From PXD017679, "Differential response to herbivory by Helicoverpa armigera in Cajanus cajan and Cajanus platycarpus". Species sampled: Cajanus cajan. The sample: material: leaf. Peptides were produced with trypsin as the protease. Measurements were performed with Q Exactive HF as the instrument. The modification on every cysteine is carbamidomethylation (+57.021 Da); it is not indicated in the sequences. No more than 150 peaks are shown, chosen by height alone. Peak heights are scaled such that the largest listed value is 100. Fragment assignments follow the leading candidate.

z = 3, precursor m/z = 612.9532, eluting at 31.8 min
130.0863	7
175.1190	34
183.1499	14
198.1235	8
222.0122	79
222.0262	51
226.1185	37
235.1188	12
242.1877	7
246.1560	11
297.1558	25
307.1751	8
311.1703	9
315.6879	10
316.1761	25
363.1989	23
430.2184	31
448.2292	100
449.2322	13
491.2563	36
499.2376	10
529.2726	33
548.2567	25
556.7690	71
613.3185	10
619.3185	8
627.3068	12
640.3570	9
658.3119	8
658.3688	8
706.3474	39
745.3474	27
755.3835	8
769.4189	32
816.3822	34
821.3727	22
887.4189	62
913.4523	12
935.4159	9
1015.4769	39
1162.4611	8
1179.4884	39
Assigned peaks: 175.1190 = y1; 363.1989 = y3; 491.2563 = y4; 619.3185 = y5; 706.3474 = y6; 821.3727 = y7; 935.4159 = y8; 1179.4884 = y10; 235.1188 = b2; 448.2292 = b4; 658.3688 = b6; 1162.4611 = y10-NH3; 316.1761 = b3-H2O; 430.2184 = b4-H2O; 640.3570 = b6-H2O; 755.3835 = b7-H2O; 311.1703 = internal PVN; 449.2322 = b4 M+1
Suggested sequence: HPVNPIDENDSQQSTR (99%)
Mods: none; Monoisotopic mass: 1835.8398 Da; Error: -1.1 ppm; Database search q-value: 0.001; Protein: spermidine synthase (KK1_012456, A0A151TGK5); Position in protein: 283-298; Precursor neutral mass: 1835.838 Da; Stretches of unproven order: H1-P2, V3-N4, P5-I6, D7-E8, S14-T15